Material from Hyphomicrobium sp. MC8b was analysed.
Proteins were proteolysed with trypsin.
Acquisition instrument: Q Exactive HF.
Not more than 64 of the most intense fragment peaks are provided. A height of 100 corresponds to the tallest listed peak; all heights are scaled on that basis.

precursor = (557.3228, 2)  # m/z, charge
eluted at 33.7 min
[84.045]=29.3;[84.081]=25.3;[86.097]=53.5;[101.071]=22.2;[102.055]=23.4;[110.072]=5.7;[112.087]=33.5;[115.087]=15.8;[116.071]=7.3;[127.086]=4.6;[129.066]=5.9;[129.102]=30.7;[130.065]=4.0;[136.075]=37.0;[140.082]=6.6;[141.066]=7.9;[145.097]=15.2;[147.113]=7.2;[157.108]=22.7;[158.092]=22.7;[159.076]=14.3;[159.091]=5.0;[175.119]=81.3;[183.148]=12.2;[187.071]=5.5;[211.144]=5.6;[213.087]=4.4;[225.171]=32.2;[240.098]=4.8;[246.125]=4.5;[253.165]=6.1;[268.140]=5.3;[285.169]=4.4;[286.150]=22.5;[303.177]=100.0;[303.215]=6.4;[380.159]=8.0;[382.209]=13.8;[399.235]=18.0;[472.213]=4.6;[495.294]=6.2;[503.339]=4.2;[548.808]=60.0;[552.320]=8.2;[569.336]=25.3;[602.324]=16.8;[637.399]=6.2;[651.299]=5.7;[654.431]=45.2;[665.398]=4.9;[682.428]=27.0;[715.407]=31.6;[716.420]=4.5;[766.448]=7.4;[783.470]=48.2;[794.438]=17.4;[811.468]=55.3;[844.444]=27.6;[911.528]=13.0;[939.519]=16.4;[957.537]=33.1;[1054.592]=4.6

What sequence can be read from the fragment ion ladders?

The precursor appears at m/z 557.3228 with charge 2+; its neutral mass is 1112.631 Da.

y ladder as read from the C-terminus, with water plus a proton (19.018) as the base:
y1 175.119: +156.101 = R
y2 303.177: +128.058 = Q
y ion 602.324: +299.147 = tentatively L/I + W, order unknown
y ion 715.407: +113.083 = L/I
y ion 844.444: +129.037 = E
y ion 957.537: +113.093 = L/I
Mass difference, last y ion to MH+: 156.10 = R

b ladder (N-terminus first), start = proton (1.007):
b ion 399.235: +398.228 = a gap of unknown composition
b ion 569.336: +170.101 = tentatively A + V, or G + L/I, order unknown
b ion 682.428: +113.092 = L/I
b ion 811.468: +129.040 = E
b ion 939.519: +128.051 = Q
The last b ion falls 156.11 short of MH+ minus water, which corresponds to R

b 569.336 plus y 602.324 differs from the neutral mass plus two protons by 57.01 = G

It matches RLELGIEQR, which is 1112.630 Da by calculation. Telling L from I takes more than these masses.

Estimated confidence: high, 99%
Annotation:
y_2 303.177
y_1 175.119
precursor-NH3 2+ 548.808
b_7 811.468
imm L/I 86.097
a_7 783.470
a_6 654.431
imm R-NH3 112.087
y_8 957.537
y_6 715.407
imm E-H2O 84.045
y_7 844.444
b_6 682.428
b_5 569.336
imm E 102.055
y_1-NH3 158.092
y_1-H2O 157.108
y_2-NH3 286.150
imm Q 101.071
b_3 399.235
b_7-NH3 794.438
y_5 602.324
b_8 939.519
b_3-NH3 382.209
a_8 911.528
b_5-NH3 552.320
b_4-NH3 495.294
b_2-NH3 253.165
b_6-NH3 665.398
b_5 2+ 285.169